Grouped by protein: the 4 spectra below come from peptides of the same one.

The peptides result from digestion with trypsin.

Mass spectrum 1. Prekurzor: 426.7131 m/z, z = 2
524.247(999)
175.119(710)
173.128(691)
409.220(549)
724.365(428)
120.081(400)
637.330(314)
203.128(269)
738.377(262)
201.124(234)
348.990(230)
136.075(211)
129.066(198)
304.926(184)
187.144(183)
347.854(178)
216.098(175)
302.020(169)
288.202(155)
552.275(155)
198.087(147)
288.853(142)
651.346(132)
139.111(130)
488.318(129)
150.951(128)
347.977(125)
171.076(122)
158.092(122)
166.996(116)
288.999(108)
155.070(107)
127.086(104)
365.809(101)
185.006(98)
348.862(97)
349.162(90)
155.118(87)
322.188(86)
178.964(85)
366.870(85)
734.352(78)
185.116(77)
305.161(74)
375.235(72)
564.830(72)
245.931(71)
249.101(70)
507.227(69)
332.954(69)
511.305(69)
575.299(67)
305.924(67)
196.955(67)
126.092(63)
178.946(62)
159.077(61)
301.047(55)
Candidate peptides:
1. GASLDSFR [99%]
Matched peaks: 175.119: y1 | 322.188: y2 | 409.220: y3 | 524.247: y4 | 637.330: y5 | 724.365: y6 | 129.066: b2 | 216.098: b3 | 158.092: y1-NH3 | 305.161: y2-NH3 | 198.087: b3-H2O | 159.077: int AS | 173.128: int SL-CO | 201.124: int SL | 120.081: immonium F

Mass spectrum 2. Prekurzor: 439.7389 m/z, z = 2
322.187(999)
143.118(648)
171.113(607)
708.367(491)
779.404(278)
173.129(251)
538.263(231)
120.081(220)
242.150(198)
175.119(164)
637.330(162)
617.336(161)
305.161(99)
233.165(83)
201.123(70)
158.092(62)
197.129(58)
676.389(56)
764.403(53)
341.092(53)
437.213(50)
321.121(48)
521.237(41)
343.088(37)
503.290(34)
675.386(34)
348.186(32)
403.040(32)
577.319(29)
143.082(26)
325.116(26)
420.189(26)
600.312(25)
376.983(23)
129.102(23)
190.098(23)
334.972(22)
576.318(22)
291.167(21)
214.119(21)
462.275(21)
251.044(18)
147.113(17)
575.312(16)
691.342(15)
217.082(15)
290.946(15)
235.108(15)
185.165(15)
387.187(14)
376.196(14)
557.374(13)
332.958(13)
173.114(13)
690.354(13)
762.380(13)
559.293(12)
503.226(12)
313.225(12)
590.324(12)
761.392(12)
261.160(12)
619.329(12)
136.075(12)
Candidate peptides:
1. VAAVTDFR [99%]
Matched peaks: 175.119: y1 | 322.187: y2 | 437.213: y3 | 538.263: y4 | 637.330: y5 | 708.367: y6 | 779.404: y7 | 171.113: b2 | 242.150: b3 | 158.092: y1-NH3 | 305.161: y2-NH3 | 420.189: y3-NH3 | 521.237: y4-NH3 | 690.354: y6-H2O | 691.342: y6-NH3 | 761.392: y7-H2O | 762.380: y7-NH3 | 143.118: a2 | 143.082: int AA | 173.129: int VT-CO | 201.123: int VT | 217.082: int TD | 387.187: int AVTD | 120.081: immonium F

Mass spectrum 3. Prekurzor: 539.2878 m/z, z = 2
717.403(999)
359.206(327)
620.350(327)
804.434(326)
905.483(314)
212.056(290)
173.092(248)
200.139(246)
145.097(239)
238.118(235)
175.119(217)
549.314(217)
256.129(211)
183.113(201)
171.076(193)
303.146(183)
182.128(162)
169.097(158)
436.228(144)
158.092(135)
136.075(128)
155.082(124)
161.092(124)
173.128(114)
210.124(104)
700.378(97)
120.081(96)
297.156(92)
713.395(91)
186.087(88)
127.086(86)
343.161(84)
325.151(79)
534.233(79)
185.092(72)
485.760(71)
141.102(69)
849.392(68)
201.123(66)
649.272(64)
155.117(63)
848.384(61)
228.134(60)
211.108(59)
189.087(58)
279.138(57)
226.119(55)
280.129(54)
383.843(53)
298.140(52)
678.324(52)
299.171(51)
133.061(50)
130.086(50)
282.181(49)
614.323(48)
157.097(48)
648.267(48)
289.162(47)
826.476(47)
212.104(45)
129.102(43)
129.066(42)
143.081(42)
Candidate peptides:
1. ATTSPALFNR [99%]
Matched peaks: 175.119: y1 | 289.162: y2 | 436.228: y3 | 549.314: y4 | 620.350: y5 | 717.403: y6 | 359.206: y6++ | 804.434: y7 | 905.483: y8 | 173.092: b2 | 158.092: y1-NH3 | 700.378: y6-NH3 | 155.082: b2-H2O | 256.129: b3-H2O | 343.161: b4-H2O | 145.097: a2 | 141.102: int PA-CO | 157.097: int SP-CO | 161.092: int TS-CO | 169.097: int PA | 171.076: int TS-H2O | 185.092: int SP | 189.087: int TS | 282.181: int PAL | 120.081: immonium F

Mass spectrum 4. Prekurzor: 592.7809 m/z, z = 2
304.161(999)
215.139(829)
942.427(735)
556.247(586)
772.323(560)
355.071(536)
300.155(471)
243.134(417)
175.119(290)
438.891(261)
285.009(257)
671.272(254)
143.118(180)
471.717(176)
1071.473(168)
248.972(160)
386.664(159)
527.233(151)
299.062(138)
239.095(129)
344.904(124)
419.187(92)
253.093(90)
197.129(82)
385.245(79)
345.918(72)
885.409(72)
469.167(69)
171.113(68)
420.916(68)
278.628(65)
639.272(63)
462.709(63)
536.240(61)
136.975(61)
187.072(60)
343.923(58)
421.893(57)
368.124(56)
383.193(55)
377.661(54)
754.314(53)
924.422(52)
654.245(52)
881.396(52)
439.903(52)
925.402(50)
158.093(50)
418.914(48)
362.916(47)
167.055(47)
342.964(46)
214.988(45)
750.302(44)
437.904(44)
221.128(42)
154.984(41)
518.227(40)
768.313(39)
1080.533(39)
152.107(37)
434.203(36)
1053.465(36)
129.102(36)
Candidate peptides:
1. LEGLTDHDER [99%]
Matched peaks: 175.119: y1 | 304.161: y2 | 419.187: y3 | 556.247: y4 | 671.272: y5 | 772.323: y6 | 386.664: y6++ | 885.409: y7 | 942.427: y8 | 471.717: y8++ | 1071.473: y9 | 536.240: y9++ | 243.134: b2 | 300.155: b3 | 881.396: b8 | 158.093: y1-NH3 | 654.245: y5-NH3 | 754.314: y6-H2O | 377.661: y6-H2O++ | 434.203: y7-H2O++ | 924.422: y8-H2O | 925.402: y8-NH3 | 462.709: y8-H2O++ | 1053.465: y9-H2O | 527.233: y9-H2O++ | 215.139: a2 | 143.118: int GL-CO | 171.113: int GL | 187.072: int EG | 253.093: int DH | 469.167: int TDHD

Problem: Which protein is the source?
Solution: Dynein heavy chain, cytoplasmic (PTSG_05192, F2UAS2, Salpingoeca rosetta).